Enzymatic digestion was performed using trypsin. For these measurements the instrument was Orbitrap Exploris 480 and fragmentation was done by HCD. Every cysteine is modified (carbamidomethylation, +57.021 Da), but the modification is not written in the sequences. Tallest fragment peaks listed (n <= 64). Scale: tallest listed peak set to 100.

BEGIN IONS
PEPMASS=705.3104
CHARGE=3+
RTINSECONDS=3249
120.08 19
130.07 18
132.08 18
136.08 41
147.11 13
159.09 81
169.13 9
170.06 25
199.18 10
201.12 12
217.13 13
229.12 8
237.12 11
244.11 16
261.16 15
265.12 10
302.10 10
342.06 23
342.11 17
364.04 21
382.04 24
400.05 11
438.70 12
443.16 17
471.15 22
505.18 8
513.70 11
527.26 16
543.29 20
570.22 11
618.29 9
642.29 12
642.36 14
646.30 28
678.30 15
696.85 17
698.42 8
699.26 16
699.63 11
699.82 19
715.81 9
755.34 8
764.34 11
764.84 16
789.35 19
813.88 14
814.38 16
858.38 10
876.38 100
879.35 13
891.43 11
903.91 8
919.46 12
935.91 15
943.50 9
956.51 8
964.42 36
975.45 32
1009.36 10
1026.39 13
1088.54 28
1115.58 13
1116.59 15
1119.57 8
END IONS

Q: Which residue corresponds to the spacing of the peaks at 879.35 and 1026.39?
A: The gap equals 147.04 and corresponds to methionine (M) with oxidation, which has a residue mass of 147.04.

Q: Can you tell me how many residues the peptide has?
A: The peptide is 17 residues long.

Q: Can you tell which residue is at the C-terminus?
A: K (lysine).

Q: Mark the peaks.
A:
ion	m/z
y1	147.11
y2	261.16
y4	527.26
y5	642.29
y6	789.35
y7	876.38
y7++	438.70
y8	975.45
y9	1088.54
y10++	618.29
y11++	699.82
y12++	764.34
y13++	813.88
y15++	935.91
y16++	964.42
b2	244.11
b7	879.35
b8	1026.39
y7-H2O	858.38
y12-H2O++	755.34
y15-CH4SO++	903.91
precursor-NH3+++	699.63
internal-EV-CO	201.12
internal-EV	229.12
internal-GDE	302.10
Imm-F	120.08
Imm-Y	136.08
Imm-W	159.09
y12++ M+1	764.84
y13++ M+1	814.38

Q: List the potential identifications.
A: WGDEVEYM(+15.99)LVSFDHENK, probability 99%

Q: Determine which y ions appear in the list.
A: y1, y2, y4, y5, y6, y7, y8, y9, y10, y11, y12, y13, y15 and y16.